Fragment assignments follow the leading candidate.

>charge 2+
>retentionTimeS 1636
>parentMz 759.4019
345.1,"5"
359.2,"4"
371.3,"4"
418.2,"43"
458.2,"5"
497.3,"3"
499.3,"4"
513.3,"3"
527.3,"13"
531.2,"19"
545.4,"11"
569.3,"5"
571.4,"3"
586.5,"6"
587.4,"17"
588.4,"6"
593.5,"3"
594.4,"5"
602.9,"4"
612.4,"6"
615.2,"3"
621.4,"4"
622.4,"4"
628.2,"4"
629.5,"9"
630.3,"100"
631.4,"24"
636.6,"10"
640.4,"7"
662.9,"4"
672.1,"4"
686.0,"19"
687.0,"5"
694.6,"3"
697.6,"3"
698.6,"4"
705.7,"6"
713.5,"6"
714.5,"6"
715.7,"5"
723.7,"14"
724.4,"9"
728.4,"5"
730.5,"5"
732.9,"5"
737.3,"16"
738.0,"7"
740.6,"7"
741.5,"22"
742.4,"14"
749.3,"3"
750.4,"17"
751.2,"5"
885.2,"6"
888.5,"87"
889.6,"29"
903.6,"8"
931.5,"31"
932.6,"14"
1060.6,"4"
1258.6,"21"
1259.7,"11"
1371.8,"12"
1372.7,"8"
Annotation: 359.2 is b3 | 371.3 is y3-H2O | 458.2 is b4 | 497.3 is b5-H2O | 569.3 is y5-H2O | 587.4 is y5 | 588.4 is y5 isotope | 612.4 is b6-H2O | 630.3 is b6 | 631.4 is b6 isotope | 750.4 is parent-H2O 2+ | 888.5 is y8 | 889.6 is y8 isotope | 931.5 is b9 | 932.6 is b9 isotope | 1060.6 is y10 | 1258.6 is b12 | 1259.7 is b12 isotope | 1371.8 is b13 | 1372.7 is b13 isotope
Proposed peptide: TTRVGDGPFPTELK
Estimated probability: 0.99
Modified residues: none
Chemical formula: C67H108N18O22
Calculated mass: 1516.7886 Da
Mass error: +0.5 ppm
Bonds covered: 6 of 13
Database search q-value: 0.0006
Protein: Adenylosuccinate synthetase (purA, P29726)
Residues: 269-282
Observed mass: 1516.789 Da
Termini: one end was not made by the enzyme
Order not shown by the fragments: T1-R3, G5-D6, G7-F9, P10-E12

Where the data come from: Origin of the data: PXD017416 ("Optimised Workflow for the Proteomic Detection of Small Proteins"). The material is from Bacillus subtilis subsp. subtilis str. 168. Experimental condition: strain: 168 trp+; material: cells (intracellular proteins); extract: Lys-C digest; method: LTQ Orbitrap Elite, CID. Spectra were acquired by CID fragmentation. Fragment m/z values are accurate only to about 0.5.